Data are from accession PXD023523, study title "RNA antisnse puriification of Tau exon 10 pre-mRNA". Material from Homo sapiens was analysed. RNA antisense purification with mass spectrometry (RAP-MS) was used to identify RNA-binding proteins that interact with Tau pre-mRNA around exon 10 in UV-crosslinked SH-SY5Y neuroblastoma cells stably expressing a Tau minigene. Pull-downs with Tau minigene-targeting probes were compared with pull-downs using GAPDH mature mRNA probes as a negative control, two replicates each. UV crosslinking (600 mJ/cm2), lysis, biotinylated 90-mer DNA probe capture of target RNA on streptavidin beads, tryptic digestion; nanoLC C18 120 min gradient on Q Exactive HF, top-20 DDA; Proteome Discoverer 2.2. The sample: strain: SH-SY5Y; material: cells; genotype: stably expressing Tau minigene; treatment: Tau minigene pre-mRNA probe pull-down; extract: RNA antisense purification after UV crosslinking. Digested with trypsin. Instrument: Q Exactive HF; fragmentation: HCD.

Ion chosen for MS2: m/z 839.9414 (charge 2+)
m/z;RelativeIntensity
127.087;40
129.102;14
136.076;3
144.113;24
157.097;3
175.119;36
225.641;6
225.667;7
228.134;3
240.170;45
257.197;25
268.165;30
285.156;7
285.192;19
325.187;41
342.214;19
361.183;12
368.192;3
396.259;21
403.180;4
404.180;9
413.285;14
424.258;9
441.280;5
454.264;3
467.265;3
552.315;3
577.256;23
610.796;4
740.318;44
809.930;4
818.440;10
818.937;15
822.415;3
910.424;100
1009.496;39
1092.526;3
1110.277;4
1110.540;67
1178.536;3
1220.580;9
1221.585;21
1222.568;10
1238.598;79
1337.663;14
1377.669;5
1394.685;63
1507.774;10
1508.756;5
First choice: K[+43.0058]LGVQTVAVYSEADR [90%]
Calculated monoisotopic mass: 1677.8686 Da
Bonds covered: 11 of 14
From protein: Methylcrotonoyl-CoA carboxylase subunit alpha, mitochondrial (MCCC1, Q96RQ3)
Organism: Homo sapiens
Measured neutral mass: 1677.868 Da
Order not shown by the fragments: A8-V9, S11-E12, A13-D14
Ion assignments: int(GV-CO) 129.102, Y immonium 136.076, a(1)+ 144.113, int(GV) 157.097, y(1)+ 175.119, int(VQ) 228.134, a(2)+ 257.197, b(2)-NH3+ 268.165, int(GVQ) 285.156, b(2)+ 285.192, b(3)-NH3+ 325.187, b(3)+ 342.214, y(3)+ 361.183, a(4)+ 413.285, b(4)-NH3+ 424.258, b(4)+ 441.280, b(5)-NH3+ 552.315, y(5)+ 577.256, y(11)-H2O++ 610.796, y(6)+ 740.318, y(8)+ 910.424, y(9)+ 1009.496, y(10)-H2O+ 1092.526, y(10)+ 1110.540, y(11)-H2O+ 1220.580, y(11)-NH3+ 1221.585, y(11)+ 1238.598, y(12)+ 1337.663, y(13)-NH3+ 1377.669, y(13)+ 1394.685, y(14)+ 1507.774